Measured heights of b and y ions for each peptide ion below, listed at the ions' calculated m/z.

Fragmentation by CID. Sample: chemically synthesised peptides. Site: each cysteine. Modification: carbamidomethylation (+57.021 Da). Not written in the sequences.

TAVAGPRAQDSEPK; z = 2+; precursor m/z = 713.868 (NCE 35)
244.166; 38 [y2] / 272.160; 2 [b3] / 460.240; 51 [y4] / 514.262; 2 [y9 2+] / 542.773; 3 [y10 2+] /
575.267; 2 [y5] / 578.291; 6 [y11 2+] / 627.826; 5 [y12 2+] / 653.373; 2 [b7] / 774.363; 1 [y7] /
852.469; 4 [b9] / 967.496; 97 [b10] / 1027.517; 4 [y9] / 1054.528; 5 [b11] / 1084.538; 6 [y10] /
1155.575; 9 [y11] / 1183.570; 100 [b12]

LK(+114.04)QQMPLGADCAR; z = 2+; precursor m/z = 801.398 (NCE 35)
356.229; 8 [b2] / 406.187; 8 [y3] / 430.208; 1 [y8 2+] / 484.288; 11 [b3] / 521.214; 11 [y4] /
592.251; 4 [y5] / 612.346; 5 [b4] / 623.787; 2 [y11 2+] / 649.272; 20 [y6] / 743.387; 39 [b5] /
744.856; 14 [y12 2+] / 762.356; 3 [y7] / 840.440; 1 [b6] / 859.409; 100 [y8] / 953.524; 10 [b7] /
990.450; 21 [y9] / 1010.545; 3 [b8] / 1081.582; 6 [b9] / 1118.508; 14 [y10] / 1196.609; 5 [b10] /
1246.567; 30 [y11] / 1427.677; 3 [b12]

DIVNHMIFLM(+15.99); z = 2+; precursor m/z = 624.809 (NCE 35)
279.137; 14 [y2] / 426.206; 68 [y3] / 485.744; 1 [b8 2+] / 510.754; 6 [y8 2+] / 539.290; 3 [y4] /
542.286; 3 [b9 2+] / 567.296; 2 [y9 2+] / 579.289; 4 [b5] / 670.330; 2 [y5] / 710.329; 4 [b6] /
807.389; 2 [y6] / 823.413; 100 [b7] / 921.432; 3 [y7] / 970.482; 28 [b8] / 1020.501; 3 [y8] /
1083.566; 34 [b9]

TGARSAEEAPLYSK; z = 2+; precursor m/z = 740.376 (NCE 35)
234.145; 10 [y2] / 386.215; 4 [b4] / 397.208; 19 [y3] / 437.207; 5 [b9 2+] / 473.247; 3 [b5] /
485.733; 22 [b10 2+] / 510.292; 5 [y4] / 542.275; 10 [b11 2+] / 544.284; 5 [b6] / 607.345; 57 [y5] /
623.807; 14 [b12 2+] / 625.822; 5 [y11 2+] / 661.341; 6 [y12 2+] / 667.323; 11 [b13 2+] / 673.326; 22 [b7] /
678.382; 32 [y6] / 689.852; 3 [y13 2+] / 802.369; 45 [b8] / 807.425; 13 [y7] / 873.406; 100 [b9] /
936.467; 4 [y8] / 970.459; 3 [b10] / 1007.504; 7 [y9] / 1083.543; 65 [b11] / 1094.536; 8 [y10] /
1246.606; 52 [b12] / 1333.638; 16 [b13]

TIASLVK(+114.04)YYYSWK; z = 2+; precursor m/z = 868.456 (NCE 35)
286.176; 3 [b3] / 333.192; 10 [y2] / 373.208; 4 [b4] / 420.224; 47 [y3] / 455.211; 3 [y6 2+] /
486.292; 7 [b5] / 495.785; 3 [b8 2+] / 576.280; 5 [y7 2+] / 577.316; 1 [b9 2+] / 583.287; 57 [y4] /
585.361; 13 [b6] / 625.814; 9 [y8 2+] / 682.356; 6 [y9 2+] / 725.872; 25 [y10 2+] / 746.351; 49 [y5] /
761.390; 58 [y11 2+] / 817.932; 3 [y12 2+] / 827.499; 33 [b7] / 909.414; 88 [y6] / 990.562; 17 [b8] /
1151.552; 100 [y7] / 1153.625; 43 [b9] / 1250.620; 62 [y8] / 1316.688; 32 [b10] / 1363.704; 14 [y9] /
1403.721; 6 [b11] / 1450.737; 15 [y10] / 1521.774; 13 [y11] / 1589.800; 9 [b12]

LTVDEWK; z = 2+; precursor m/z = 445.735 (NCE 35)
215.139; 26 [b2] / 333.192; 9 [y2] / 338.669; 3 [y5 2+] / 389.193; 1 [y6 2+] / 429.234; 3 [b4] /
462.235; 3 [y3] / 558.277; 3 [b5] / 577.262; 16 [y4] / 676.330; 100 [y5] / 777.378; 16 [y6]

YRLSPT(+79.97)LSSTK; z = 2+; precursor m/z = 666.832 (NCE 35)
248.160; 12 [y2] / 309.174; 7 [b5 2+] / 320.172; 28 [b2] / 335.193; 36 [y3] / 399.681; 8 [b6 2+] /
422.225; 75 [y4] / 433.256; 21 [b3] / 450.707; 9 [y8 2+] / 456.223; 3 [b7 2+] / 520.288; 100 [b4] /
535.309; 90 [y5] / 543.255; 5 [b9 2+] / 585.300; 18 [y10 2+] / 593.779; 58 [b10 2+] / 617.341; 9 [b5] /
716.323; 15 [y6] / 798.355; 19 [b6] / 813.375; 84 [y7] / 900.407; 16 [y8] / 911.439; 47 [b7] /
998.471; 10 [b8] / 1013.491; 17 [y9] / 1085.503; 3 [b9] / 1169.593; 4 [y10] / 1186.550; 57 [b10]

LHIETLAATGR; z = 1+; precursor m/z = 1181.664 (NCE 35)
364.234; 5 [b3] / 404.225; 3 [y4] / 475.262; 7 [y5] / 493.277; 6 [b4] / 588.346; 6 [y6] /
594.325; 11 [b5] / 689.394; 100 [y7] / 707.409; 30 [b6] / 778.446; 59 [b7] / 818.437; 7 [y8] /
849.483; 54 [b8] / 931.521; 9 [y9] / 950.531; 34 [b9] / 1007.552; 16 [b10] / 1068.580; 9 [y10]